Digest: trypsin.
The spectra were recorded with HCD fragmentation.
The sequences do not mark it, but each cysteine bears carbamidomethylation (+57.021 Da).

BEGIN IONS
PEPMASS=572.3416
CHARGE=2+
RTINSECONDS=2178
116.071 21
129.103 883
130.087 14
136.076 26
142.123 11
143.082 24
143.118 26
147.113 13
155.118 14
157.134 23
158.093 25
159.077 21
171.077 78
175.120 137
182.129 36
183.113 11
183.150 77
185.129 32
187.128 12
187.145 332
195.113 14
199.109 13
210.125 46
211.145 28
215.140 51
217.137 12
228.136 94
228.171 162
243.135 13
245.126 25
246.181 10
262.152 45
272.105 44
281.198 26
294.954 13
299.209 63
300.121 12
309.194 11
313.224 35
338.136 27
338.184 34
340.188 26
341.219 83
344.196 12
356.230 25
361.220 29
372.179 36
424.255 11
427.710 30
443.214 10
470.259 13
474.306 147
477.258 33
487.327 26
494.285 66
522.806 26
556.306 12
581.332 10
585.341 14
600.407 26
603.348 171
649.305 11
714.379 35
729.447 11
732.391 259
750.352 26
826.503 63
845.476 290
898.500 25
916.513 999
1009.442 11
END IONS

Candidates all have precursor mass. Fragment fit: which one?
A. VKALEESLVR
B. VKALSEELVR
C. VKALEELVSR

Pick C, VKALEELVSR. Matched b and y ions by option: 9 for A, 7 for B and 11 for C.

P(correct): 99%
Assigned peaks:
AL-CO internal 157.13
y1-NH3 158.09
y1 175.12
AL internal 185.13
b2-NH3 211.15
LE-CO internal 215.14
b2 228.17
LE internal 243.14
y2-NH3 245.13
y2 262.15
b3-H2O 281.20
b3 299.21
KAL internal 313.22
y3-NH3 344.20
y3 361.22
LEE internal 372.18
ALEE internal 443.21
y4 474.31
y9 2+ 522.81
y5-H2O 585.34
y5 603.35
y6-H2O 714.38
y6 732.39
y7 845.48
y8-H2O 898.50
y8 916.51